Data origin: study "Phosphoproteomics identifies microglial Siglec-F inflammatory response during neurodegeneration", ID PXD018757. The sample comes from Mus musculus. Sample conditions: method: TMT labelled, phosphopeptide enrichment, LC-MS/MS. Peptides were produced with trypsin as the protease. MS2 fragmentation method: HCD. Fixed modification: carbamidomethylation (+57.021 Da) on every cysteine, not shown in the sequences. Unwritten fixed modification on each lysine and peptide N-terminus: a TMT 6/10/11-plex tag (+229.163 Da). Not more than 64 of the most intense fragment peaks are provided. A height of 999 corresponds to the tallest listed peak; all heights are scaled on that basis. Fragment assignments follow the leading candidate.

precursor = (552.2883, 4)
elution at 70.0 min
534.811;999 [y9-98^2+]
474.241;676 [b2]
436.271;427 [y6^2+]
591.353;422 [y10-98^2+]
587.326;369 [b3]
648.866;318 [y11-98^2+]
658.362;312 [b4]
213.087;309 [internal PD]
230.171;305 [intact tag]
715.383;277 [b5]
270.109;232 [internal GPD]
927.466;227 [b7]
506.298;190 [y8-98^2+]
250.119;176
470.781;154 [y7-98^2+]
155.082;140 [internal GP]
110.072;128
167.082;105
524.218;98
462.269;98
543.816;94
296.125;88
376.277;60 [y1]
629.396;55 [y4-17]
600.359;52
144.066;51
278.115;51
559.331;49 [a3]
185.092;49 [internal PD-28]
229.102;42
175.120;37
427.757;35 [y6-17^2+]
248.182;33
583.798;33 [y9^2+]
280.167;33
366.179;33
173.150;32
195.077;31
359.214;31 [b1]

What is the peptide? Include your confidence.
EDLAGPDIGAS(+79.97)PQGGRK
Probability: 99%
Could also be: -

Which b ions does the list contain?
b1, b2, b3, b4, b5 and b7.

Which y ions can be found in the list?
y1, y6 and y9.

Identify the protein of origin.
Ras-specific guanine nucleotide-releasing factor RalGPS2 (Ralgps2, Q9ERD6), residues 298 to 314.